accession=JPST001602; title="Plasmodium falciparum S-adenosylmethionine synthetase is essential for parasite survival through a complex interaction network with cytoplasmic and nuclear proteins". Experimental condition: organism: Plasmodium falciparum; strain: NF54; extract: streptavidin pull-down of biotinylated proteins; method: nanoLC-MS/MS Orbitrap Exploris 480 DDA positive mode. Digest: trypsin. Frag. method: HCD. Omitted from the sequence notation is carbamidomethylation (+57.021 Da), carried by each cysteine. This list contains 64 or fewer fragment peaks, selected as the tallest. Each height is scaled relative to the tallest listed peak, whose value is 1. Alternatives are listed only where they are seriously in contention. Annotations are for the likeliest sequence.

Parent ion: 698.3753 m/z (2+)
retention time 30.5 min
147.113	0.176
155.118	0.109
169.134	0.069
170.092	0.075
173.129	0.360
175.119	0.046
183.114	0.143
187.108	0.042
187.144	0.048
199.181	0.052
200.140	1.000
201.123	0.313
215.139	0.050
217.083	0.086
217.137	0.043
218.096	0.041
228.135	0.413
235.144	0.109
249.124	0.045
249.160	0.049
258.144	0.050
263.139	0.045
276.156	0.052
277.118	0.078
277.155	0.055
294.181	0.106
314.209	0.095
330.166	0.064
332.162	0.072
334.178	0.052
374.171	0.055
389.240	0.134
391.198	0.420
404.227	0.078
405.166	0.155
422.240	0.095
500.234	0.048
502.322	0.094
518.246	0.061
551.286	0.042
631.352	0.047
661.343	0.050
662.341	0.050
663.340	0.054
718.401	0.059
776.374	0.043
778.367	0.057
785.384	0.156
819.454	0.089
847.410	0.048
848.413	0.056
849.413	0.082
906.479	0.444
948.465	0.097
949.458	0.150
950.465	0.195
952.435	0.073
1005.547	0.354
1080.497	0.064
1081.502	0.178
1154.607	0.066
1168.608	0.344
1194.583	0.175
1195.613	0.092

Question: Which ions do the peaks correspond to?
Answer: 147.113 y(1); 276.156 y(2); 389.240 y(3); 502.322 y(4); 718.401 y(6); 819.454 y(7); 906.479 y(8); 1005.547 y(9); 1168.608 y(10); 228.135 b(2); 391.198 b(3); 258.144 y(2)-H2O; 374.171 b(3)-NH3; 200.140 a(2); 187.108 int VS; 217.083 int SE; 235.144 int YV-CO; 249.160 int LY-CO; 263.139 int YV; 277.155 int LY; 330.166 int SEI

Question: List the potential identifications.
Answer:
- NLYVSTSEILEK (very strong)

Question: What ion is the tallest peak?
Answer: The signal at m/z 200.140 corresponds to a(2), namely the first 2 residues (NL), charge 1+, minus CO.

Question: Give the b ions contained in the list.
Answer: b2 and b3.

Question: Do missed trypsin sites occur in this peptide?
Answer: Zero.